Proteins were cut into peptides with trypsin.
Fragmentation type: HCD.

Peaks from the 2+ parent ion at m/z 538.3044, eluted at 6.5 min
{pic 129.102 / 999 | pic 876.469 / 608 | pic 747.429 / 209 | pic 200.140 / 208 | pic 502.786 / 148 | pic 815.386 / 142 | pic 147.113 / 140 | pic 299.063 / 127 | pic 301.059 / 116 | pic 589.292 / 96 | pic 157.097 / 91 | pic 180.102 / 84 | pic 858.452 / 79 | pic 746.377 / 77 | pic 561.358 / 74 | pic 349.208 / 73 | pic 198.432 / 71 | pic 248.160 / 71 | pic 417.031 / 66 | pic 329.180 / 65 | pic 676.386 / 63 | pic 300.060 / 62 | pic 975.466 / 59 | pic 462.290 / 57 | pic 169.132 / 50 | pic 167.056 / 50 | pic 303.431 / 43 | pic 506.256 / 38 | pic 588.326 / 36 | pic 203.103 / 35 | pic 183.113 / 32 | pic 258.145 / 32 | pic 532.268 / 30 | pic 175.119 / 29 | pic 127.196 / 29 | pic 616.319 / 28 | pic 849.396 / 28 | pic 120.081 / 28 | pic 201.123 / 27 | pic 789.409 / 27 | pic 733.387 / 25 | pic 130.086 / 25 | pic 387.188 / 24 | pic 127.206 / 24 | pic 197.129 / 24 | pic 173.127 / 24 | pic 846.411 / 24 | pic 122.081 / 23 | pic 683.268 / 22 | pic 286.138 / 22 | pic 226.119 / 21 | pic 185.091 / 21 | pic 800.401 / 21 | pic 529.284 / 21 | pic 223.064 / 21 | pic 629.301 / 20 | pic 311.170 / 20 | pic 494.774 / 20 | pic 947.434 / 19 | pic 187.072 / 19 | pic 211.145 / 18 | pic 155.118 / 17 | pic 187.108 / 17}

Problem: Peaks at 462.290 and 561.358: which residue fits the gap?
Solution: The spacing of 99.068 matches valine (V), whose residue mass is 99.068.

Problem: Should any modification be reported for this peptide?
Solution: No modifications to list.

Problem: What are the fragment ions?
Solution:
m/z 147.113: y1 +K
m/z 248.160: y2 +T
m/z 349.208: y3 +T
m/z 462.290: y4 +L
m/z 561.358: y5 +V
m/z 676.386: y6 +D
m/z 747.429: y7 +A
m/z 876.469: y8 +E
m/z 502.786: y9²⁺ +K
m/z 200.140: b2 +AK
m/z 329.180: b3 +E
m/z 129.102: y1-H2O
m/z 130.086: y1-NH3
m/z 858.452: y8-H2O
m/z 183.113: b2-NH3
m/z 311.170: b3-H2O
m/z 286.138: internal ADV

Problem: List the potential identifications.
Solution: AKEADVLTTK (high)

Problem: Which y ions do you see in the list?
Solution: y1, y2, y3, y4, y5, y6, y7, y8 and y9.

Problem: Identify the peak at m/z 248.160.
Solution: Peak at m/z 248.160, assigned y2: the last 2 residues (TK), charge 1+.